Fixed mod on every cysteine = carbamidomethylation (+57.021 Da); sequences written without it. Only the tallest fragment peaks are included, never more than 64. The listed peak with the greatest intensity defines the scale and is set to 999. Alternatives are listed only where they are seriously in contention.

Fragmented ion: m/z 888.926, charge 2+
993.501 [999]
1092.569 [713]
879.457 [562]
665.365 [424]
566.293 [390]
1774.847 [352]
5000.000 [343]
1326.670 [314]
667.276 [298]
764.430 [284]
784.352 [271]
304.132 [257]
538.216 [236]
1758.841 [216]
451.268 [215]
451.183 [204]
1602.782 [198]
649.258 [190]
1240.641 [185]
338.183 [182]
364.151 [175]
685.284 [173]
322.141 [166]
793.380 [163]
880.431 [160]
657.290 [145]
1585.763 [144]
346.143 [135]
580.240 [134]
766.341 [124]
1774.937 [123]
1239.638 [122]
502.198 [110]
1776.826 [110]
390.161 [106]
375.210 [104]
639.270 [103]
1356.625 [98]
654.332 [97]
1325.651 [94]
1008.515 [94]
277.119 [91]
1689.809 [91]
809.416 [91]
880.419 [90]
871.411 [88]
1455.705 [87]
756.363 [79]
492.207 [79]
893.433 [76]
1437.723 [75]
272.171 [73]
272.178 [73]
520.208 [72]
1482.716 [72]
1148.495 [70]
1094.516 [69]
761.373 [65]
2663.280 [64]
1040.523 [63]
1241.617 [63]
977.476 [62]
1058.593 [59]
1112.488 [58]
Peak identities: 338.183 [y2]; 451.268 [y3]; 566.293 [y4]; 665.365 [y5]; 764.430 [y6]; 879.457 [y7]; 993.501 [y8]; 1092.569 [y9]; 1239.638 [y10]; 1326.670 [y11]; 1455.705 [y12]; 1602.782 [y13]; 1689.809 [y14]; 322.141 [b3]; 451.183 [b4]; 538.216 [b5]; 685.284 [b6]; 784.352 [b7]; 1112.488 [b10]; 1585.763 [y13-NH3]; 793.380 [y13-NH3^2]; 304.132 [b3-H2O]; 520.208 [b5-H2O]; 667.276 [b6-H2O]; 766.341 [b7-H2O]; 657.290 [a6]; 880.419 [precursor-NH3^2]; 277.119 [int. FE]; 346.143 [int. SFE-H2O]; 364.151 [int. SFE]; 1240.641 [y10+i]
Putative IDs:
- SSFESFVNDVVDLYR	0.99
Elemental formula: C80H117N19O27 | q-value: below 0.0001

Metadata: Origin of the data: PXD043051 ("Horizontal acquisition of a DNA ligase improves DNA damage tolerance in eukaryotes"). Taxonomy: Adineta vaga. Sample details: material: whole animal soluble protein extract. The proteins were cleaved with trypsin. These spectra were measured on timsTOF Pro.